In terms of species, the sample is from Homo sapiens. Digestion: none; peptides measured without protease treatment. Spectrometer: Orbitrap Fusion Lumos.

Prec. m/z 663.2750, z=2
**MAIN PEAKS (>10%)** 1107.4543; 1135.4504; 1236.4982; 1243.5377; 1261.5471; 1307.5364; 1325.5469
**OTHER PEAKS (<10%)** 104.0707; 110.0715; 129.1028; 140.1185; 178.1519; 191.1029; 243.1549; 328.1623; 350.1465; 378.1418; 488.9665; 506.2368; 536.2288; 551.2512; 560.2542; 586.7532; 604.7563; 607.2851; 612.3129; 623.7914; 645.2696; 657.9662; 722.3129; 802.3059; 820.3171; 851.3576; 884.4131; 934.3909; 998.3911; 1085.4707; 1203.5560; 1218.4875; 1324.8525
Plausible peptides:
1. (pyro)-QEHKTDEM(ox)HTA (confidence 99%)
Mods: cyclisation to pyroglutamate on the N-terminus and oxidation on M8 | Monoisotopic mass: 1324.5354 Da | Observed mass: 1324.535 Da | Order not fixed by the main ion series: Q1-E2
What each peak is: y2+ (191.10); y3+ (328.16); y7+ (820.32); y9+ (1085.47); b3+ (378.14); b4+ (506.24); b5+ (607.29); b6+ (722.31); b7+ (851.36); b8+ (998.39); b9+ (1135.45); b10+ (1236.50); y7-H2O+ (802.31); y8-CH4SO+ (884.41); b8-CH4SO+ (934.39); b10-H2O+ (1218.49); a3+ (350.15); a9+ (1107.45); parent+ (1325.55); immonium H (110.07)